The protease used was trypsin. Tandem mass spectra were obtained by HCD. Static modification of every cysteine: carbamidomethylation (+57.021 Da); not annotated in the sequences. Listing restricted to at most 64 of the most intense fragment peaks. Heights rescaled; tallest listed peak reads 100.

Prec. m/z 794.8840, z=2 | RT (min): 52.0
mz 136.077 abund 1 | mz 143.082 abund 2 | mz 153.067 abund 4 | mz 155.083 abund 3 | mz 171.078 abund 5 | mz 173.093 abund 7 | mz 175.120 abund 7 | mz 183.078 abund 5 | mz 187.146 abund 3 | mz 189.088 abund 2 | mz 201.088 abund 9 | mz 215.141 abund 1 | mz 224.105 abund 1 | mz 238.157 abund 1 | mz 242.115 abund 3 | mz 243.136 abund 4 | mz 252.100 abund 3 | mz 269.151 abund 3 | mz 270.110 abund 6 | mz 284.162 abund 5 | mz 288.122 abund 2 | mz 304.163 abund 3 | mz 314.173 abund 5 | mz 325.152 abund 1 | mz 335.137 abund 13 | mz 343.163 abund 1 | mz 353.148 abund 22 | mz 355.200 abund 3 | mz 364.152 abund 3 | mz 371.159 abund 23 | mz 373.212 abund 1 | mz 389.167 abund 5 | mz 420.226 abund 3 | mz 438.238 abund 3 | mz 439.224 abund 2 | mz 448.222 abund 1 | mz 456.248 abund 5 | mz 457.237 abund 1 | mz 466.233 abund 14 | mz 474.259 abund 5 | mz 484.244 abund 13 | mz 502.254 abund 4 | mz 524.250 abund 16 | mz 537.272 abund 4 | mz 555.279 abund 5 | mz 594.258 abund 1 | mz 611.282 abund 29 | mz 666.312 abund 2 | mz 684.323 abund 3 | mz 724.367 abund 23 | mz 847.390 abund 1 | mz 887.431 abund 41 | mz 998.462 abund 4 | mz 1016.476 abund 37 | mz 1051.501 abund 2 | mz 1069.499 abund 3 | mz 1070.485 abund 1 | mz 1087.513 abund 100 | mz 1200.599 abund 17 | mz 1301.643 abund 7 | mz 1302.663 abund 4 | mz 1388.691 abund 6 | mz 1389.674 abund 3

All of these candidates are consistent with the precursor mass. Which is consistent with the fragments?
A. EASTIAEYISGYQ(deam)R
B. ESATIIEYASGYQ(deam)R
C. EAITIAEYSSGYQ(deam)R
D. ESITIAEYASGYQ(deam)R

A
Match counts for b and y ions: 15 for A, 10 for B, 7 for C and 4 for D.

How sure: 0.99
Labelled peaks:
ion	m/z
y9	1087.513
y7	887.431
y8	1016.476
y5	611.282
y6	724.367
b4-H2O	371.159
y10	1200.599
y4	524.250
b5-H2O	484.244
b2	201.088
a2	173.093
y1	175.120
y11	1301.643
b3-H2O	270.110
y12	1388.691
b2-H2O	183.078
b6-H2O	555.279
b4	389.167
a5	474.259
internal IAE	314.173
internal ST-H2O	171.078
y8-H2O	998.462
b5	502.254
b7-H2O	684.323
y9-H2O	1069.499
internal AEY	364.152
internal TI-CO	187.146
y2	304.163
b3	288.122
internal ST	189.088
y9-NH3	1070.485
internal TI	215.141
internal ASTI	373.212
immonium Y	136.077
y5-NH3	594.258
b8-H2O	847.390